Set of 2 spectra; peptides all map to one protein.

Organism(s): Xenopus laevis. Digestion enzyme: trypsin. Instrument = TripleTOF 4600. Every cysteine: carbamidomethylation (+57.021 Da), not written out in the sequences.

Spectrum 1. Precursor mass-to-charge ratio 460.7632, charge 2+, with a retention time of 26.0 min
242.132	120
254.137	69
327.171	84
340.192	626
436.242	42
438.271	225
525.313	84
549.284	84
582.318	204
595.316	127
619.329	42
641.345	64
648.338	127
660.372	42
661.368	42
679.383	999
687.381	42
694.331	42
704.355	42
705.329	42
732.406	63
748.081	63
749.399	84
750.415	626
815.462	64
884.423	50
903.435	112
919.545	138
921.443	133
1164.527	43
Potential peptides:
* AVAPGSPPPK (confident)
Marked peaks: 340.192 y7++; 438.271 y4; 525.313 y5; 582.318 y6; 661.368 y7-H2O; 679.383 y7; 732.406 y8-H2O; 750.415 y8

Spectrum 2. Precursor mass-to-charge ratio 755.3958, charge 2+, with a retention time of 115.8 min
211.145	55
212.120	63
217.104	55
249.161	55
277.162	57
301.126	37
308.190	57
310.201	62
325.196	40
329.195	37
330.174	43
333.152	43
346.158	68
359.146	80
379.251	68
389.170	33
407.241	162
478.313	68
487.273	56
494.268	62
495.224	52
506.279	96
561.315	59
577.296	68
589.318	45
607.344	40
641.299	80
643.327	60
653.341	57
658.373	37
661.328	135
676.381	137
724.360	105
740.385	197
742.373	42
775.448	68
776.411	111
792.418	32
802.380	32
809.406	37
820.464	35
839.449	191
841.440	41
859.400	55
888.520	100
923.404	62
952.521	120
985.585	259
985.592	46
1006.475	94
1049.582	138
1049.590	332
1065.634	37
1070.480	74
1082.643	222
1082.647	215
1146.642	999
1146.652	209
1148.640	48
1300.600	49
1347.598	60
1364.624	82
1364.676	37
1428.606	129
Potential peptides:
* ESFPPLVVM(ox)SPYK (confident)
Marked peaks: 407.241 y3; 494.268 y4; 641.299 y5; 653.341 b6-H2O; 740.385 y6; 775.448 y7-CH4SO; 839.449 y7; 952.521 y8; 985.585 y9-CH4SO; 1049.582 y9; 1082.643 y10-CH4SO; 1146.642 y10

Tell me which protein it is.
NADH dehydrogenase [ubiquinone] 1 alpha subcomplex subunit 7 (ndufa7.L, A0A974DYD5).

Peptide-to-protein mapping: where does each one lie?
ESFPPLVVMSPYK (62-74), AVAPGSPPPK (96-105).

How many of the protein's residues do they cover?
In residues: 23 of 115, or 20%.